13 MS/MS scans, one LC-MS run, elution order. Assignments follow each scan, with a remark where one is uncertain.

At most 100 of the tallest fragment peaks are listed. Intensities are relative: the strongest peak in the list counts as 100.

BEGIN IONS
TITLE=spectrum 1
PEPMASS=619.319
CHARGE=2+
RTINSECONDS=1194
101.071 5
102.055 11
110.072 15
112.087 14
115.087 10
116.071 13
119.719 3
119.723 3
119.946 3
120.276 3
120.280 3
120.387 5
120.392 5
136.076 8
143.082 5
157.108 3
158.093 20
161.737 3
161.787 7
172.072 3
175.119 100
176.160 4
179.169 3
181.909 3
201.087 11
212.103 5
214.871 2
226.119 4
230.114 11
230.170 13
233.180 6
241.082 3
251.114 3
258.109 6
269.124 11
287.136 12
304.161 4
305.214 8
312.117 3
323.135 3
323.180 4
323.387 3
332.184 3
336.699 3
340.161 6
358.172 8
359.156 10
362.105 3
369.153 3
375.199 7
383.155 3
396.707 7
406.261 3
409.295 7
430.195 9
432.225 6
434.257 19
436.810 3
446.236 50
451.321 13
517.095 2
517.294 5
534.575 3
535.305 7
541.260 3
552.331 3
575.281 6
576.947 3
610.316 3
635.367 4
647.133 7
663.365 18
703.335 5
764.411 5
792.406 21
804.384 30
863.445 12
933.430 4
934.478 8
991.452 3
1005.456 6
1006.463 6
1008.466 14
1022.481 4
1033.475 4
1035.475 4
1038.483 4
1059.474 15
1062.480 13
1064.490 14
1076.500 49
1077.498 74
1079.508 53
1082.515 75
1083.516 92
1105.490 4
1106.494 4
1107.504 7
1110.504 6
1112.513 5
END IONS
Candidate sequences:
1. (+304.21)-ETQEAAER [confident, 99%]
Peaks accounted for: 175.119 is y1; 304.161 is y2; 375.199 is y3; 446.236 is y4; 575.281 is y5; 703.335 is y6; 804.384 is y7; 434.257 is b1; 535.305 is b2; 663.365 is b3; 792.406 is b4; 863.445 is b5; 934.478 is b6; 157.108 is y1-H2O; 158.093 is y1-NH3; 287.136 is y2-NH3; 358.172 is y3-NH3; 517.294 is b2-H2O; 406.261 is a1; 635.367 is a3; 764.411 is a4; 610.316 is prec-H2O 2+; 359.156 is internal TQE; 430.195 is internal TQEA; 101.071 is immonium Q; 102.055 is immonium E; 112.087 is immonium R-NH3; 305.214 is tag ion

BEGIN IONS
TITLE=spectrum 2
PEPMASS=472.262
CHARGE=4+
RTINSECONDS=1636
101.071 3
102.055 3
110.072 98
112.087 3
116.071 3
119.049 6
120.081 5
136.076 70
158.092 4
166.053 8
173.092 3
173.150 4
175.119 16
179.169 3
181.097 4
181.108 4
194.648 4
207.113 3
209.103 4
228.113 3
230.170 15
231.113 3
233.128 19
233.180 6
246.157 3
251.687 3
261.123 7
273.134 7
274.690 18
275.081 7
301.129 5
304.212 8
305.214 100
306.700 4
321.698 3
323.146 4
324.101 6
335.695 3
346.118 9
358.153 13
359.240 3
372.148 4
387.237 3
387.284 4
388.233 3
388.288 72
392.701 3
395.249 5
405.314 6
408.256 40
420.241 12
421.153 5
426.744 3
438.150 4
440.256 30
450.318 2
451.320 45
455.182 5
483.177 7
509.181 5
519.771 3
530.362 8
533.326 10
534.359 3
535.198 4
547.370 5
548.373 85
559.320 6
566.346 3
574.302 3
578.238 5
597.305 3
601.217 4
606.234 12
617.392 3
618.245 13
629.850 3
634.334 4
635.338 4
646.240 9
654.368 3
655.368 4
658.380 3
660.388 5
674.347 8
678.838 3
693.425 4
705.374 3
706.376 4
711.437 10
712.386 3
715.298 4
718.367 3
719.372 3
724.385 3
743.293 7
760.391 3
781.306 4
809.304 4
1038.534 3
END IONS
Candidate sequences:
1. K(+304.21)PYC(+57.02)NAHYPK(+304.21) [tentative, 60%]
Peaks accounted for: 451.320 is y1; 548.373 is y2; 274.690 is y2 2+; 711.437 is y3; 597.305 is y7 2+; 678.838 is y8 2+; 530.362 is b2; 693.425 is b3; 1038.534 is b6; 519.771 is b6 2+; 405.314 is a1; 323.146 is internal NAH; 346.118 is internal C(+57.02)NA; 421.153 is internal PYC(+57.02); 483.177 is internal C(+57.02)NAH; 509.181 is internal YC(+57.02)NA; 535.198 is internal PYC(+57.02)N; 606.234 is internal PYC(+57.02)NA; 743.293 is internal PYC(+57.02)NAH; 110.072 is immonium H; 136.076 is immonium Y; 305.214 is tag ion

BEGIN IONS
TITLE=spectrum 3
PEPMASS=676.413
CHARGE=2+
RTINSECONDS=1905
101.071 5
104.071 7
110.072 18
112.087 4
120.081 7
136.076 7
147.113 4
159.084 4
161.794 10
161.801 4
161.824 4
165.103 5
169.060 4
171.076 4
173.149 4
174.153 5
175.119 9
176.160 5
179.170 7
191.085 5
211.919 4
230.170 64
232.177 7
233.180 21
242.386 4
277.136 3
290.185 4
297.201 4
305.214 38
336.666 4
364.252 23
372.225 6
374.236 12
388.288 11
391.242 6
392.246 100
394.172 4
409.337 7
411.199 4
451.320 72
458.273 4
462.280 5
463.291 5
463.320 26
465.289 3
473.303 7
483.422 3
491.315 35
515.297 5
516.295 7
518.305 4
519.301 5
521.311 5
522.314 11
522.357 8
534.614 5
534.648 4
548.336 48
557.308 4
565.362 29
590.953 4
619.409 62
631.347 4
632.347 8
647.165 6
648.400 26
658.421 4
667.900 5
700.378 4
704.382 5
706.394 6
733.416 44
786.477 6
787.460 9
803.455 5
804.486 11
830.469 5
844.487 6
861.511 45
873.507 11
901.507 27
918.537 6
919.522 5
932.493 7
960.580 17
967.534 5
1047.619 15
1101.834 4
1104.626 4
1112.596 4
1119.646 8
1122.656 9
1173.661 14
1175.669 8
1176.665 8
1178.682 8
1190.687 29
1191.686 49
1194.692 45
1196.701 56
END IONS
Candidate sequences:
1. (+304.21)-SVGQGPAK(+304.21) [confident, 98%]
Peaks accounted for: 451.320 is y1; 522.357 is y2; 619.409 is y3; 804.486 is y5; 861.511 is y6; 960.580 is y7; 392.246 is b1; 491.315 is b2; 548.336 is b3; 733.416 is b5; 830.469 is b6; 901.507 is b7; 658.421 is y4-H2O; 787.460 is y5-NH3; 844.487 is y6-NH3; 473.303 is b2-H2O; 364.252 is a1; 463.320 is a2; 873.507 is a7; 667.900 is prec-NH3 2+; 101.071 is immonium Q; 305.214 is tag ion

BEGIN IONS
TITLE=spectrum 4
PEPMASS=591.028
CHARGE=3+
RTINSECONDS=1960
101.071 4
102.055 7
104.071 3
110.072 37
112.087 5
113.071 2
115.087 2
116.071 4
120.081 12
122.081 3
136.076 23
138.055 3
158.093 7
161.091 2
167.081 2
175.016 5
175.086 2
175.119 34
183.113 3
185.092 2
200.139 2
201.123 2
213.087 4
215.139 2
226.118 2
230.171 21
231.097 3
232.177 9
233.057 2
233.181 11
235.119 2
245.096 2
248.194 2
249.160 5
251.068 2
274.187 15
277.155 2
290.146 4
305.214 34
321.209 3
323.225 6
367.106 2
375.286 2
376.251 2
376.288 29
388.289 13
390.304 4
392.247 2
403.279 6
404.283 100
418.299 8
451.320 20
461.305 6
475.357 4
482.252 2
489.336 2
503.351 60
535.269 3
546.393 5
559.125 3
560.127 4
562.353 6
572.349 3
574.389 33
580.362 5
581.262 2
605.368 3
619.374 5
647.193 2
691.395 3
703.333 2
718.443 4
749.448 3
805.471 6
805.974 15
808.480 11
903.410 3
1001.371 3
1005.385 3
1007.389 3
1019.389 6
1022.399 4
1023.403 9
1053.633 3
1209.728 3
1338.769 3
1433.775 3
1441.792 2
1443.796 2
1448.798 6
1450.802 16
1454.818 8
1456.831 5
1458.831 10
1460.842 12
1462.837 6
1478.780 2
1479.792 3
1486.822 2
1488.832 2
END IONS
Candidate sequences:
1. K(+304.21)EGVFAK(+304.21)EVR [tentative, 60%]
Peaks accounted for: 175.119 is y1; 274.187 is y2; 1053.633 is y6; 1209.728 is y8; 605.368 is y8 2+; 1338.769 is y9; 562.353 is b2; 619.374 is b3; 718.443 is b4; 749.448 is b8 2+; 158.093 is y1-NH3; 102.055 is immonium E; 112.087 is immonium R-NH3; 120.081 is immonium F; 305.214 is tag ion

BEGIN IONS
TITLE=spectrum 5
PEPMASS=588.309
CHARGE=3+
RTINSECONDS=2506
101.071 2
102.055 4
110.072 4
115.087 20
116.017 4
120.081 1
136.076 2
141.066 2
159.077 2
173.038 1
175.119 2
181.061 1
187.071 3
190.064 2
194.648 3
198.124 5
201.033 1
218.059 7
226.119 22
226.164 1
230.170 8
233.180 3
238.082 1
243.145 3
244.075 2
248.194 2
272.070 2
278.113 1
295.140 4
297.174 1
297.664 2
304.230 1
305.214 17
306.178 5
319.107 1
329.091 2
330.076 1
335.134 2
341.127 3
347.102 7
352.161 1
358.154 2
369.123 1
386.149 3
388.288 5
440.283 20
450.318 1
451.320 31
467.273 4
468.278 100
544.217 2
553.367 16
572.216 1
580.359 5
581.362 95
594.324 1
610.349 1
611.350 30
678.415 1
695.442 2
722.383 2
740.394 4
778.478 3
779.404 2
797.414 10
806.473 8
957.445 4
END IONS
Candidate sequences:
1. (+304.21)-YIPQC(+57.02)GEC(+57.02)K(+304.21) [confident, 99%]
Peaks accounted for: 451.320 is y1; 226.164 is y1 2+; 611.350 is y2; 306.178 is y2 2+; 740.394 is y3; 797.414 is y4; 957.445 is y5; 468.278 is b1; 581.362 is b2; 678.415 is b3; 806.473 is b4; 594.324 is y2-NH3; 297.664 is y2-NH3 2+; 722.383 is y3-H2O; 779.404 is y4-H2O; 440.283 is a1; 553.367 is a2; 778.478 is a4; 159.077 is internal GE-CO; 187.071 is internal GE; 190.064 is internal C(+57.02)G-CO; 198.124 is internal PQ-CO; 218.059 is internal C(+57.02)G; 226.119 is internal PQ; 329.091 is internal C(+57.02)GE-H2O; 347.102 is internal C(+57.02)GE; 386.149 is internal PQC(+57.02); 572.216 is internal PQC(+57.02)GE; 101.071 is immonium Q; 102.055 is immonium E; 136.076 is immonium Y; 305.214 is tag ion

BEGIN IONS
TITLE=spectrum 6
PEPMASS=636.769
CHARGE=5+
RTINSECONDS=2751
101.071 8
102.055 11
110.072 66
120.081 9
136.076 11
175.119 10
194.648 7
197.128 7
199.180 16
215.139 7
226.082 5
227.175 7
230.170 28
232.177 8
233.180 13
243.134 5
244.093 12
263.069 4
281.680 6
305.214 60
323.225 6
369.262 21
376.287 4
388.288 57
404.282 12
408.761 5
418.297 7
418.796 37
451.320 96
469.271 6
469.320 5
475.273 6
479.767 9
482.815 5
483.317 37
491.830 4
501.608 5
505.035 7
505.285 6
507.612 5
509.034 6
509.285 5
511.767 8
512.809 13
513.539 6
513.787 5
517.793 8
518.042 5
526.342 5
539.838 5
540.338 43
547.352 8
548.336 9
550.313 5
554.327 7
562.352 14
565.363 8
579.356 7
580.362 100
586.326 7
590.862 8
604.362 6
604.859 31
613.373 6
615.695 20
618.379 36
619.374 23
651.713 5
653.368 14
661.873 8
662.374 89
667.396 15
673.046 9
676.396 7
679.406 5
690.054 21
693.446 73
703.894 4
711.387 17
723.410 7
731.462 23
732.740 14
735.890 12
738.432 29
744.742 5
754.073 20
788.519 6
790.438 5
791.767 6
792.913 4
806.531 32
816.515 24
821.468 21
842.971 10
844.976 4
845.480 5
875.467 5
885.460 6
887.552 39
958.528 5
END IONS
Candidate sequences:
1. (+304.21)-K(+304.21)VENEDM(+15.99)NK(+304.21)DQILLEK(+304.21) isolated at M+1 [confident, 99%]
Peaks accounted for: 451.320 is y1; 580.362 is y2; 693.446 is y3; 806.531 is y4; 369.262 is b1 2+; 418.796 is b2 2+; 483.317 is b3 2+; 540.338 is b4 2+; 604.859 is b5 2+; 662.374 is b6 2+; 735.890 is b7 2+; 792.913 is b8 2+; 673.046 is b9 3+; 711.387 is b10 3+; 754.073 is b11 3+; 791.767 is b12 3+; 562.352 is y2-H2O; 281.680 is y2-H2O 2+; 788.519 is y4-H2O; 653.368 is b6-H2O 2+; 199.180 is internal IL-CO; 215.139 is internal LE-CO; 226.082 is internal EN-H2O; 227.175 is internal IL; 243.134 is internal LE; 244.093 is internal EN; 263.069 is internal DM(+15.99); 547.352 is internal NK(+304.21); 548.336 is internal K(+304.21)D; 676.396 is internal K(+304.21)DQ; 790.438 is internal NK(+304.21)DQ; 101.071 is immonium Q; 102.055 is immonium E; 305.214 is tag ion

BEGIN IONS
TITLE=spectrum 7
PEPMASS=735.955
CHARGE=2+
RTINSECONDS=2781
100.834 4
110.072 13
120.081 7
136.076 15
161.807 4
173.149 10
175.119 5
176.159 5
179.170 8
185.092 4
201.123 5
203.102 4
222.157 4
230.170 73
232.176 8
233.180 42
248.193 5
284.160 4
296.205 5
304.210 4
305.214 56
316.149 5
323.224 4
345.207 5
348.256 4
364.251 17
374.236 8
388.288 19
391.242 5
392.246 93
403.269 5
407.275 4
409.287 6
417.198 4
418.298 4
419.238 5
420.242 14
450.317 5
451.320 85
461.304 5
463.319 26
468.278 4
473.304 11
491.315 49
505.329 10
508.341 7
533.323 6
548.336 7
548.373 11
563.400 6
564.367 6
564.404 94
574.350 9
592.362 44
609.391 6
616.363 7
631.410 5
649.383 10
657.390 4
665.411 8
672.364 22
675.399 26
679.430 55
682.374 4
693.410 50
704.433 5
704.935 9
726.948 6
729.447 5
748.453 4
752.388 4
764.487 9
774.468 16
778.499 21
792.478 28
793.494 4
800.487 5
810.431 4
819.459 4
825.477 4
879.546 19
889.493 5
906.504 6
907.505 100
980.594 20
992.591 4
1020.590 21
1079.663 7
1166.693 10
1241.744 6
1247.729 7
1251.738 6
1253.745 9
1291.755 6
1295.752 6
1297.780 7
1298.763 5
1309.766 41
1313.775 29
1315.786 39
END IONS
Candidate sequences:
1. (+304.21)-SVTTVDLK(+304.21) [confident, 99%]
Peaks accounted for: 451.320 is y1; 564.404 is y2; 679.430 is y3; 778.499 is y4; 879.546 is y5; 980.594 is y6; 1079.663 is y7; 392.246 is b1; 491.315 is b2; 592.362 is b3; 693.410 is b4; 792.478 is b5; 907.505 is b6; 1020.590 is b7; 473.304 is b2-H2O; 574.350 is b3-H2O; 675.399 is b4-H2O; 774.468 is b5-H2O; 889.493 is b6-H2O; 364.251 is a1; 463.319 is a2; 564.367 is a3; 665.411 is a4; 764.487 is a5; 992.591 is a7; 726.948 is prec-H2O 2+; 185.092 is internal TT-H2O; 201.123 is internal VT; 203.102 is internal TT; 316.149 is internal TVD; 417.198 is internal TTVD; 305.214 is tag ion

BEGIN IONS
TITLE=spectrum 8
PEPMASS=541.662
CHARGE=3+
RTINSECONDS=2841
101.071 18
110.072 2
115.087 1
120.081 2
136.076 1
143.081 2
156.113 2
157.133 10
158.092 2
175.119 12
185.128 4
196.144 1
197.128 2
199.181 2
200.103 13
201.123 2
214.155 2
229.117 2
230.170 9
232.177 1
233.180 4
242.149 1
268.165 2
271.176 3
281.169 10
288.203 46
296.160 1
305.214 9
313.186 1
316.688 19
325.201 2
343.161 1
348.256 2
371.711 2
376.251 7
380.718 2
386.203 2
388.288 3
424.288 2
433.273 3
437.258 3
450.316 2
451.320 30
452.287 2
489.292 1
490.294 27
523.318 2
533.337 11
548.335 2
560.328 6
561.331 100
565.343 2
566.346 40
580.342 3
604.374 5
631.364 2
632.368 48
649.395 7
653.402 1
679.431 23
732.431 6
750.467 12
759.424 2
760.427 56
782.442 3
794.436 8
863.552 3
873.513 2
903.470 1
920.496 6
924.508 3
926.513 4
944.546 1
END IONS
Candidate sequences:
1. (+304.21)-AGGAAQLALDK(+304.21) [confident, 99%]
Peaks accounted for: 451.320 is y1; 566.346 is y2; 679.431 is y3; 750.467 is y4; 863.552 is y5; 376.251 is b1; 433.273 is b2; 490.294 is b3; 561.331 is b4; 632.368 is b5; 760.427 is b6; 873.513 is b7; 944.546 is b8; 548.335 is y2-H2O; 523.318 is y7-NH3 2+; 348.256 is a1; 533.337 is a4; 604.374 is a5; 732.431 is a6; 115.087 is internal AA-CO; 143.081 is internal AA; 157.133 is internal LA-CO; 185.128 is internal LA; 200.103 is internal AQ; 201.123 is internal LD-CO; 214.155 is internal QL-CO; 229.117 is internal LD; 242.149 is internal QL; 313.186 is internal AQL; 101.071 is immonium Q; 305.214 is tag ion

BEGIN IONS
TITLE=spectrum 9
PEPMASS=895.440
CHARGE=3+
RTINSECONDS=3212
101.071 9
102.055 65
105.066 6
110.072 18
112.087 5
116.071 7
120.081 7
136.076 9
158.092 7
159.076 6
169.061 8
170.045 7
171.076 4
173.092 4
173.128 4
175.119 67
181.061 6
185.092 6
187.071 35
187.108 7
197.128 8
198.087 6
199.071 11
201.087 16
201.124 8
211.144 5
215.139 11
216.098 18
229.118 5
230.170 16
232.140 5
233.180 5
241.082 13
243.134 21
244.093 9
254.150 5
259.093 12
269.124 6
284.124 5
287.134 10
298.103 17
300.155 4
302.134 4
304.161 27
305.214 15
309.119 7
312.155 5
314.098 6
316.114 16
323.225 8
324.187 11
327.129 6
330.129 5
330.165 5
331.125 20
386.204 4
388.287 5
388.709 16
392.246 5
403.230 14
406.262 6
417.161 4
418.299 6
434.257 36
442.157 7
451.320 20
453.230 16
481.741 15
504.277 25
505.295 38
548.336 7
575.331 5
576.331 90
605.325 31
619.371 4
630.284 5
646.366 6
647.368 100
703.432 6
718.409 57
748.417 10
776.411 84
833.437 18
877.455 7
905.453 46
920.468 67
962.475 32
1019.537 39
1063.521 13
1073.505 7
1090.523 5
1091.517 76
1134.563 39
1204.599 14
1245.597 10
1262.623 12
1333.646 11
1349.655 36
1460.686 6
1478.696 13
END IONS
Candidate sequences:
1. (+304.21)-EAAAEEGELESQDVSDLTTVER isolated at M+2 [confident, 99%]
Peaks accounted for: 175.119 is y1; 304.161 is y2; 403.230 is y3; 504.277 is y4; 605.325 is y5; 718.409 is y6; 833.437 is y7; 920.468 is y8; 1019.537 is y9; 1134.563 is y10; 1262.623 is y11; 1349.655 is y12; 1478.696 is y13; 434.257 is b1; 505.295 is b2; 576.331 is b3; 647.368 is b4; 776.411 is b5; 905.453 is b6; 962.475 is b7; 1091.517 is b8; 1204.599 is b9; 1333.646 is b10; 158.092 is y1-NH3; 287.134 is y2-NH3; 386.204 is y3-NH3; 1245.597 is y11-NH3; 1460.686 is y13-H2O; 1073.505 is b8-H2O; 406.262 is a1; 548.336 is a3; 619.371 is a4; 748.417 is a5; 877.455 is a6; 1063.521 is a8; 159.076 is internal EG-CO; 169.061 is internal EG-H2O; 173.092 is internal AE-CO; 173.128 is internal TV-CO; 187.071 is internal EG; 187.108 is internal VS; 197.128 is internal LT-H2O; 198.087 is internal SQ-H2O; 201.087 is internal AE; 201.124 is internal TV; 215.139 is internal LT; 216.098 is internal SQ; 229.118 is internal DL; 241.082 is internal EE-H2O; 243.134 is internal EL; 244.093 is internal QD; 259.093 is internal EE; 284.124 is internal DVS-H2O; 298.103 is internal EEG-H2O; 300.155 is internal GEL; 302.134 is internal DVS; 312.155 is internal LES-H2O; 316.114 is internal EEG; 330.129 is internal AEE; 330.165 is internal LES; 331.125 is internal SQD; 417.161 is internal DVSD; 101.071 is immonium Q; 102.055 is immonium E; 112.087 is immonium R-NH3; 305.214 is tag ion

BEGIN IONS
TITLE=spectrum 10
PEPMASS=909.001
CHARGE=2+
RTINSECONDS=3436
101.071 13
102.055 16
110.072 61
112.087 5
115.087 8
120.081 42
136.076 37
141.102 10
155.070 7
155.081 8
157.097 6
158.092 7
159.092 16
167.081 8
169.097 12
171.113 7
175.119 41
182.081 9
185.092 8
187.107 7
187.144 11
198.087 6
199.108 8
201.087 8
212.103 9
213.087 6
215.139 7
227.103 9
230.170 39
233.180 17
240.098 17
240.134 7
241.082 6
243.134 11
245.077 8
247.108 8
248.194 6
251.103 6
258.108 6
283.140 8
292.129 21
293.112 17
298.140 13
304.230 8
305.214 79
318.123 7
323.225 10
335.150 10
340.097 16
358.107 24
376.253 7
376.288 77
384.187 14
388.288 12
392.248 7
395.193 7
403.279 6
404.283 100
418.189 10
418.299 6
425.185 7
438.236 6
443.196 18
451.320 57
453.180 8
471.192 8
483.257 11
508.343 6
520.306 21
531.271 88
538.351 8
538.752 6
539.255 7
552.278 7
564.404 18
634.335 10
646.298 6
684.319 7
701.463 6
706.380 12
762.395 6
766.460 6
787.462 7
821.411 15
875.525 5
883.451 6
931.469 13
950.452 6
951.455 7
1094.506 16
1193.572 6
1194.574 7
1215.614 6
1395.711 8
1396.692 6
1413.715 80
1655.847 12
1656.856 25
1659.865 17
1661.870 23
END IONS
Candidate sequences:
1. (+304.21)-VPTANVSVVDLT(-18.01)C(+57.02)R [fairly confident, 90%]
Peaks accounted for: 175.119 is y1; 335.150 is y2; 418.189 is y3; 531.271 is y4; 646.298 is y5; 931.469 is y8; 1215.614 is y11; 1413.715 is y13; 404.283 is b1; 787.462 is b5; 158.092 is y1-NH3; 318.123 is y2-NH3; 1395.711 is y13-H2O; 1396.692 is y13-NH3; 376.288 is a1; 384.187 is internal PTAN; 483.257 is internal PTANV; 112.087 is immonium R-NH3; 305.214 is tag ion

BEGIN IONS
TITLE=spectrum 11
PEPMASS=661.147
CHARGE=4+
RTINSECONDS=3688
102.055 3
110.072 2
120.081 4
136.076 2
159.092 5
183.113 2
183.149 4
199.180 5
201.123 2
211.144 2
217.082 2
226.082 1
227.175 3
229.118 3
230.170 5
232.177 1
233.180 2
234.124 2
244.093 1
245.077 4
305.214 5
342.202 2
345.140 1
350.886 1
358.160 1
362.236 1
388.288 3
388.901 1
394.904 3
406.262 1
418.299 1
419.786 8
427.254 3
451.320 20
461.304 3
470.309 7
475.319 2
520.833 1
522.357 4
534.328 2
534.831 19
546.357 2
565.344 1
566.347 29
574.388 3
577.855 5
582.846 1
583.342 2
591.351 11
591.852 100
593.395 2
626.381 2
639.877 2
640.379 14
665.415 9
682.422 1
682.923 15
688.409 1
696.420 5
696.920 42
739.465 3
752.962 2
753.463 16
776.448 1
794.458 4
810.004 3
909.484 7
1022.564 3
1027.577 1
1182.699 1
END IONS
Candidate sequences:
1. (+304.21)-TK(+304.21)TENPLILIDEVDK(+304.21) isolated at M+1 [confident, 99%]
Peaks accounted for: 451.320 is y1; 566.347 is y2; 665.415 is y3; 794.458 is y4; 909.484 is y5; 1022.564 is y6; 406.262 is b1; 419.786 is b2 2+; 470.309 is b3 2+; 534.831 is b4 2+; 1182.699 is b5; 591.852 is b5 2+; 640.379 is b6 2+; 696.920 is b7 2+; 753.463 is b8 2+; 810.004 is b9 2+; 776.448 is y4-H2O; 461.304 is b3-H2O 2+; 582.846 is b5-H2O 2+; 583.342 is b5-NH3 2+; 688.409 is b7-NH3 2+; 183.149 is internal PL-CO; 199.180 is internal LI-CO; 201.123 is internal ID-CO; 211.144 is internal PL; 217.082 is internal DE-CO; 226.082 is internal EN-H2O; 227.175 is internal LI; 229.118 is internal ID; 244.093 is internal EN; 245.077 is internal DE; 342.202 is internal LID; 345.140 is internal TEN; 358.160 is internal IDE; 102.055 is immonium E; 305.214 is tag ion

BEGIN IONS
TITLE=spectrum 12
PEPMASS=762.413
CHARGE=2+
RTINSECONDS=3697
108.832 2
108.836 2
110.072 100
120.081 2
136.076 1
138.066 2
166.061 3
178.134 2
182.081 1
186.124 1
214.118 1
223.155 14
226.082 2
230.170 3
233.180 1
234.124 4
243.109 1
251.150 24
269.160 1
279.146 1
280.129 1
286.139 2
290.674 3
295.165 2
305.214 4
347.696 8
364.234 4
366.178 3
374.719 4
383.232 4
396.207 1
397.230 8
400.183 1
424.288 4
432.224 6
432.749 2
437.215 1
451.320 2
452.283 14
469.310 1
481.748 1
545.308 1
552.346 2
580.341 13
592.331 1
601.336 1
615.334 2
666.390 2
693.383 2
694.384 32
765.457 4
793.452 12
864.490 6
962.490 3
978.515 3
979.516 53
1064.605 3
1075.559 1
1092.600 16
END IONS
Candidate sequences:
1. (+304.21)-FQNVADLHLY [confident, 99%]
Peaks accounted for: 182.081 is y1; 295.165 is y2; 432.224 is y3; 545.308 is y4; 452.283 is b1; 580.341 is b2; 694.384 is b3; 793.452 is b4; 864.490 is b5; 979.516 is b6; 1092.600 is b7; 615.334 is b8 2+; 962.490 is b6-NH3; 424.288 is a1; 552.346 is a2; 666.390 is a3; 765.457 is a4; 1064.605 is a7; 186.124 is internal NV-CO; 214.118 is internal NV; 223.155 is internal LH-CO; 243.109 is internal QN; 251.150 is internal LH; 286.139 is internal VAD; 364.234 is internal LHL; 366.178 is internal DLH; 400.183 is internal NVAD; 437.215 is internal ADLH; 110.072 is immonium H; 120.081 is immonium F; 136.076 is immonium Y; 305.214 is tag ion

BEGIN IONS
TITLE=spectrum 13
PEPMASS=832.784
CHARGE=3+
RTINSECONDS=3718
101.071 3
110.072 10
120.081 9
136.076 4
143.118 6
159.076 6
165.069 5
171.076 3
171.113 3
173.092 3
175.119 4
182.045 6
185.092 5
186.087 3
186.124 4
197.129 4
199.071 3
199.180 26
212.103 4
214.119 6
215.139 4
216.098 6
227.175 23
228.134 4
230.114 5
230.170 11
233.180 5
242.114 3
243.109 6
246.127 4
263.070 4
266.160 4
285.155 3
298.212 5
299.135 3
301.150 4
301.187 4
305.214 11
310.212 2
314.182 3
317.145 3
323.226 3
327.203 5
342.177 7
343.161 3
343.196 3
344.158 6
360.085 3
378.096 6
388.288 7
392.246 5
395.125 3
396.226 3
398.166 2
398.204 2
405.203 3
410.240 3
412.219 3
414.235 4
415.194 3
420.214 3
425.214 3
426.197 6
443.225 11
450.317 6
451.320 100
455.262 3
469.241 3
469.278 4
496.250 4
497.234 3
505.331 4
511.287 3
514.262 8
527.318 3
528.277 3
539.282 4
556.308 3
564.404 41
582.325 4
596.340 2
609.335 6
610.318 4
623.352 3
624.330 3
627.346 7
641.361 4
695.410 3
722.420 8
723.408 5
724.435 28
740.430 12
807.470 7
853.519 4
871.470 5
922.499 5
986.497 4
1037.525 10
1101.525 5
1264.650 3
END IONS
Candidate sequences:
1. ILATGANVILTTGGIDDM(+15.99)C(+57.02)LK(+304.21) [confident, 99%]
Peaks accounted for: 451.320 is y1; 564.404 is y2; 724.435 is y3; 871.470 is y4; 986.497 is y5; 1101.525 is y6; 227.175 is b2; 298.212 is b3; 527.318 is b6; 641.361 is b7; 740.430 is b8; 853.519 is b9; 807.470 is y4-CH4SO; 922.499 is y5-CH4SO; 1037.525 is y6-CH4SO; 1264.650 is y9-CH4SO; 623.352 is b7-H2O; 624.330 is b7-NH3; 722.420 is b8-H2O; 723.408 is b8-NH3; 199.180 is a2; 143.118 is internal GI-CO; 159.076 is internal TG; 171.113 is internal GI; 173.092 is internal AT; 186.087 is internal AN; 186.124 is internal NV-CO; 197.129 is internal LT-H2O; 212.103 is internal ATG-H2O; 214.119 is internal NV; 215.139 is internal LT; 216.098 is internal TGG; 228.134 is internal GGI; 230.114 is internal ATG; 243.109 is internal GAN; 263.070 is internal DM(+15.99); 285.155 is internal ANV; 301.150 is internal ATGA; 317.145 is internal TTGG; 327.203 is internal NVI; 342.177 is internal GANV; 343.161 is internal GGID; 343.196 is internal LATG; 344.158 is internal TGAN; 378.096 is internal DDM(+15.99); 305.214 is tag ion

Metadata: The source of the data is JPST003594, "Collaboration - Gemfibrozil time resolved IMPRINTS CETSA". Origin (species): Homo sapiens. Experimental condition: strain: PC3; fraction: 12. The peptides result from digestion with trypsin. Instrument used: Q Exactive. Fragmentation used: HCD.